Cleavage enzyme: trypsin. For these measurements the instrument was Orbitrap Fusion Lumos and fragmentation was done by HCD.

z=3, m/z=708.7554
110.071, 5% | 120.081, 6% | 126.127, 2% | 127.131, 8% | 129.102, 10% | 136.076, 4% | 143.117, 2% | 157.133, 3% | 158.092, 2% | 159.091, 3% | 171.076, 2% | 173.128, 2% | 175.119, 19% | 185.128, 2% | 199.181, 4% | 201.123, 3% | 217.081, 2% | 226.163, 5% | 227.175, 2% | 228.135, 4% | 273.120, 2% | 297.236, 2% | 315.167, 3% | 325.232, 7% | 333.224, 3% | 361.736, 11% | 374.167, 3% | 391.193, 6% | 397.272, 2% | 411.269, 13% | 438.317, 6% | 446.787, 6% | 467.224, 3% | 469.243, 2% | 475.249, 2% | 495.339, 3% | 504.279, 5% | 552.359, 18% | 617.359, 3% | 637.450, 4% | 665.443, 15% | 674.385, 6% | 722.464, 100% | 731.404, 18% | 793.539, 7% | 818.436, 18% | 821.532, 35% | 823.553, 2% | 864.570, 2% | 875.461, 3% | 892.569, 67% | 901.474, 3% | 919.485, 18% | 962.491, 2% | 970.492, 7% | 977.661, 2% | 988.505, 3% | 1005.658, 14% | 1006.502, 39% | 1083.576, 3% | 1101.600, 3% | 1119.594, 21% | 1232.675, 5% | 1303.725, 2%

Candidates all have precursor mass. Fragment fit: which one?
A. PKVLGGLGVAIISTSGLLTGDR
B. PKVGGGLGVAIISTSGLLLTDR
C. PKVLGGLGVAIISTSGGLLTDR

C fits best. Match counts for b and y ions: 19 for A, 4 for B and 22 for C.

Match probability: 0.90
Matched peaks:
  157.13 int AI-CO
  158.09 y1-NH3
  173.13 int IS-CO
  175.12 y1
  185.13 int AI
  199.18 int II-CO
  201.12 int IS
  217.08 int TD
  227.18 int II
  228.14 int LGG
  273.12 y2-NH3
  315.17 int SGGL
  333.22 b7^2
  361.74 b8^2
  374.17 y3-NH3
  391.19 y3
  411.27 b9^2
  446.79 b10^2
  504.28 y4
  552.36 b6
  617.36 y5
  665.44 b7
  674.39 y6
  722.46 b8
  731.40 y7
  818.44 y8
  821.53 b9
  864.57 a10
  892.57 b10
  901.47 y9-H2O
  919.49 y9
  988.51 y10-H2O
  1005.66 b11
  1006.50 y10
  1101.60 y11-H2O
  1119.59 y11
  1232.68 y12
  1303.73 y13